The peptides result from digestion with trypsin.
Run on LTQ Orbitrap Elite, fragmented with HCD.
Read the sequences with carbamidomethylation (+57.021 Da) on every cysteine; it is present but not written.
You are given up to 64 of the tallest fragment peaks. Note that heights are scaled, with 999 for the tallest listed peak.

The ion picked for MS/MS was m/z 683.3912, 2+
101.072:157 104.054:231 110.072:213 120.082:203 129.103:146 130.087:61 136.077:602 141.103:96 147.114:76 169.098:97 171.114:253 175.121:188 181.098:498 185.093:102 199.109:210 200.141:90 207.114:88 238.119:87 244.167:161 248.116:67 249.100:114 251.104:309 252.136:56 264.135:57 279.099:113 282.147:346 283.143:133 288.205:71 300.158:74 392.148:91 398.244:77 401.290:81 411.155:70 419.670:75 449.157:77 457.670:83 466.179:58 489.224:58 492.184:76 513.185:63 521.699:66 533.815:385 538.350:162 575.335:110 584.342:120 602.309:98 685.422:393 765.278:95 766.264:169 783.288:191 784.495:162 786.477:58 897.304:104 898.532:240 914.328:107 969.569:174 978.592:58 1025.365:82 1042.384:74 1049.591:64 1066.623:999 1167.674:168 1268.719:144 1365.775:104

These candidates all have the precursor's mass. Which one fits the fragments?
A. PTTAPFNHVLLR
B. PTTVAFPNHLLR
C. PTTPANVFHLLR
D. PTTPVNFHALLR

C
Matches among the b and y ions: 11 for A, 11 for B, 15 for C and 11 for D.

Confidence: 0.99
Labelled peaks:
* 110.07 = imm H
* 120.08 = imm F
* 141.10 = internal PA-CO
* 169.10 = internal PA
* 171.11 = a2
* 175.12 = y1
* 181.10 = b2-H2O
* 199.11 = b2
* 282.15 = b3-H2O
* 283.14 = internal PAN
* 288.21 = y2
* 300.16 = b3
* 401.29 = y3
* 533.82 = y9++
* 538.35 = y4
* 575.34 = y10-H2O++
* 584.34 = y10++
* 685.42 = y5
* 784.50 = y6
* 898.53 = y7
* 969.57 = y8
* 1049.59 = y9-NH3
* 1066.62 = y9
* 1167.67 = y10
* 1268.72 = y11
* 1365.78 = parent